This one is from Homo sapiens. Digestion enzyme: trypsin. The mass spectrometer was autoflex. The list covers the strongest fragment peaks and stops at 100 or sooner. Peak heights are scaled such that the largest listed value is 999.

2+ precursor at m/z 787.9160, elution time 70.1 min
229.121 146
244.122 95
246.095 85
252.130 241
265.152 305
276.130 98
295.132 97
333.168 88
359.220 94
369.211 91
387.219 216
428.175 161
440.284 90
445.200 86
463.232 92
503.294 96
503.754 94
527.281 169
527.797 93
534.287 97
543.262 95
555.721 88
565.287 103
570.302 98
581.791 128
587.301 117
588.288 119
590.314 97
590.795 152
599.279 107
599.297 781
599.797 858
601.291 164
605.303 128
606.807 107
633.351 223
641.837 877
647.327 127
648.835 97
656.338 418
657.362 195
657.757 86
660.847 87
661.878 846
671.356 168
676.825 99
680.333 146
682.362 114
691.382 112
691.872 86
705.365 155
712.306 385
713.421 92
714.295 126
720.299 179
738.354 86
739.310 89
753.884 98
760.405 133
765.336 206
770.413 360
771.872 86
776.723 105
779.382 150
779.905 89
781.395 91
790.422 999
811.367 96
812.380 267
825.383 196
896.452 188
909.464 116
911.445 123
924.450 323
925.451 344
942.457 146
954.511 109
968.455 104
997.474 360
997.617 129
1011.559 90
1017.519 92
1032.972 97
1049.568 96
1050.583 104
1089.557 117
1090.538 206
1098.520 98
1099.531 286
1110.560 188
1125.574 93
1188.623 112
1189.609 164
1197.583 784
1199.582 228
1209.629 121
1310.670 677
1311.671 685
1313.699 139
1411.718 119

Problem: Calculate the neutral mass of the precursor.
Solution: Neutral mass = 2 × (m/z − 1.00728) = 1573.817 Da.

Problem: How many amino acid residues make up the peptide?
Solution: Peptide length = 14 residues.

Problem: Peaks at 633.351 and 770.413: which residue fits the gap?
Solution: The spacing comes out at 137.062. That corresponds to histidine (H), residue mass 137.059.

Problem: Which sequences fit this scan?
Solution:
1. VTSVVFHPSQDLVF, 99%

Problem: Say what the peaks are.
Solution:
265.152  y(2)
369.211  b(4)-H2O
387.219  b(4)
428.175  internal PSQD
463.232  y(8)-NH3^2+
590.795  b(11)-NH3^2+
599.297  b(11)^2+
599.797  b(11)^2+ M+1
633.351  b(6)
647.327  b(12)-NH3^2+
705.365  b(13)^2+
770.413  b(7)
779.382  precursor-NH3^2+
924.450  y(8)-H2O
925.451  y(8)-NH3
942.457  y(8)
954.511  b(9)
1089.557  y(9)
1188.623  y(10)
1197.583  b(11)
1310.670  b(12)
1311.671  b(12) M+1

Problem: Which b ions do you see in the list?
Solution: b4, b6, b7, b9, b11, b12 and b13.

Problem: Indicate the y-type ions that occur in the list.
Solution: y2, y8, y9 and y10.